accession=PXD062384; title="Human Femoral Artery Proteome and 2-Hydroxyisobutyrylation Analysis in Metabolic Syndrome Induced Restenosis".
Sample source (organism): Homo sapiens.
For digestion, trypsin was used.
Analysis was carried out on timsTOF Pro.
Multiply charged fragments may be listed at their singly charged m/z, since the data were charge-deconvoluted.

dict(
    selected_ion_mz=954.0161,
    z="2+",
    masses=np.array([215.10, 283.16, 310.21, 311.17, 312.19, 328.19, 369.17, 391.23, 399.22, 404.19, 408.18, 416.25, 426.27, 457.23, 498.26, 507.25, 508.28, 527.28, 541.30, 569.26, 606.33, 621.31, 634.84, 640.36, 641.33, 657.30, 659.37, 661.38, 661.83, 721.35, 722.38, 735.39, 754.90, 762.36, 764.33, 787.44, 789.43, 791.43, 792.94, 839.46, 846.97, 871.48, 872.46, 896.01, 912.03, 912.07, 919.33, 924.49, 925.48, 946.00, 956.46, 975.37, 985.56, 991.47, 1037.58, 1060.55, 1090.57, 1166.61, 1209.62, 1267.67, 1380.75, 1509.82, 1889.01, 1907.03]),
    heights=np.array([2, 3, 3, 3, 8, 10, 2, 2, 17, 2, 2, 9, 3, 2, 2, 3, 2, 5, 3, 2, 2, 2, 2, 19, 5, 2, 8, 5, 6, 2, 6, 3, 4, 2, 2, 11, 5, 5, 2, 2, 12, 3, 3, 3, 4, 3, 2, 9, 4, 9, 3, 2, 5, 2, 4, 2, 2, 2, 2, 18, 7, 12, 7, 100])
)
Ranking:
1. DVLAQITELHQNLDGLK - 99%
Modifications: none | Elemental formula: C83H139N23O28 | Precursor error: +0.9 ppm | Observed mass: 1906.018 Da | Stretches of unproven order: D1-V2, N12-K17
Explained peaks: {"y6": 659.37, "y7": 787.44, "y8": 924.49, "y9": 1037.58, "y10": 1166.61, "y11": 1267.67, "y12": 1380.75, "y13++": 754.90, "y15++": 846.97, "b2": 215.10, "b3": 328.19, "b4": 399.22, "b5": 527.28, "b6": 640.36, "b16-NH3++": 872.46, "precursor": 1907.03, "int. LAQI": 426.27}